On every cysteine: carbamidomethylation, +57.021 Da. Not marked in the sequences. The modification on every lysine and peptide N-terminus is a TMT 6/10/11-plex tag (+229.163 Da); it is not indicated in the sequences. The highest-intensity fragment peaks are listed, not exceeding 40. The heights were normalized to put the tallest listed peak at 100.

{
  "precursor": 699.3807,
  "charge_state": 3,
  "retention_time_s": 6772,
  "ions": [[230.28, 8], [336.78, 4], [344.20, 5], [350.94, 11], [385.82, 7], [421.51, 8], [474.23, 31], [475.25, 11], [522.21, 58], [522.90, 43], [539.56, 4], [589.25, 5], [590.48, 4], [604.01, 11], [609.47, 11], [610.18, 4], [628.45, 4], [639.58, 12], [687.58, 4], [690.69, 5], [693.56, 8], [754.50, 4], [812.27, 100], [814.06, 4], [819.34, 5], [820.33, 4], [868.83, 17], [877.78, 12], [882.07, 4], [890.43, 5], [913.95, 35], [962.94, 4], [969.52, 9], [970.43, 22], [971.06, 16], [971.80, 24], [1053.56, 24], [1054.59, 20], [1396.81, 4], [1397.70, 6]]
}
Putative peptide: IKPMDYATEDLWR (almost certain)
Formula: C90[13C]8H152N20[15N]2O26S
Monoisotopic mass: 2095.1178 Da
Precursor error: +1.2 ppm
From protein: C2 domain-containing protein (PAPYR_5047, A0ABQ8UQL4)
Protein positions: 188-200
Taxon: Paratrimastix pyriformis
Ions assigned:
ion	m/z
y2-NH3	344.20
b2^2	350.94
y3	474.23
y3 iso1	475.25
b5^2	522.21
y4	589.25
b6^2	604.01
b7^2	639.58
p-H2O^3	693.56
b9^2	754.50
b10^2	812.27
y6	819.34
y12^2	877.78
y7	890.43
y8	1053.56
y8 iso1	1054.59
y11	1396.81

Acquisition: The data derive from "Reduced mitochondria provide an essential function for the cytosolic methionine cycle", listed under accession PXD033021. Derived from Paratrimastix pyriformis. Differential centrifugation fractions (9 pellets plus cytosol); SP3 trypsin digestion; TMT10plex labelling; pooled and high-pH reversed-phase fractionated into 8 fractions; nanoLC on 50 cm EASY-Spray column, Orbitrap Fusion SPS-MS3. Conditions of this sample: material: cells; tmt channels: differential centrifugation subcellular fractions (LOPIT). Digested with trypsin. Acquisition: CID on Orbitrap Fusion. Fragment tolerance: 0.5 m/z.